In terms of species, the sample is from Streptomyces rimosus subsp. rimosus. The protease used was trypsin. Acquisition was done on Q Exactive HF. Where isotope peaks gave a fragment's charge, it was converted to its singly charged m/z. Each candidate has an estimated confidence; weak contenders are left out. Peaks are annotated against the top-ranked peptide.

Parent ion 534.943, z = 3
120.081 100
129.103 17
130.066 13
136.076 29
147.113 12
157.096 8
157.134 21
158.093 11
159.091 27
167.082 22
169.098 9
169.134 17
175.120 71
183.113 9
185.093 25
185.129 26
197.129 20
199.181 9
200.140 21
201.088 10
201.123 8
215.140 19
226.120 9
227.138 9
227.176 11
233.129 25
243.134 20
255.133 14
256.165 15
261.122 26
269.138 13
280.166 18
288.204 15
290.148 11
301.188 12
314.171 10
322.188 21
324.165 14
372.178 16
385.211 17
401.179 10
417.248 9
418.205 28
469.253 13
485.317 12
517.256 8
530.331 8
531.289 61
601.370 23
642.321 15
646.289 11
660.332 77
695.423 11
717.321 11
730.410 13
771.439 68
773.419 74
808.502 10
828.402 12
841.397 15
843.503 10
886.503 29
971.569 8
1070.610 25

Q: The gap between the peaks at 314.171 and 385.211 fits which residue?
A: Gap 71.040: alanine (A), residue mass 71.037.

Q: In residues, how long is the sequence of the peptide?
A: Residue count: 14.

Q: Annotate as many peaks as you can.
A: 157.13 a2, 158.09 y1-NH3, 175.12 y1, 185.13 b2, 290.15 y2, 314.17 b3, 385.21 b4, 401.18 y3-NH3, 418.21 y3, 531.29 y4, 642.32 y5-H2O, 646.29 b6, 660.33 y5, 717.32 b7, 773.42 y6, 886.50 y7

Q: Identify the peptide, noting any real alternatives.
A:
- LAEAC[Carbamidomethyl]TALLELQDR [secure, 99%]

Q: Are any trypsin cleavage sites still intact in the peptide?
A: It has none.

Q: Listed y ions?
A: y1, y2, y3, y4, y5, y6 and y7.

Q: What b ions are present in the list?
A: b2, b3, b4, b6 and b7.

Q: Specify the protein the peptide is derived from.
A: D-lactate dehydrogenase (cytochrome) (SRIMR7_04535, A0ABY3YUR1), residues 439 to 452.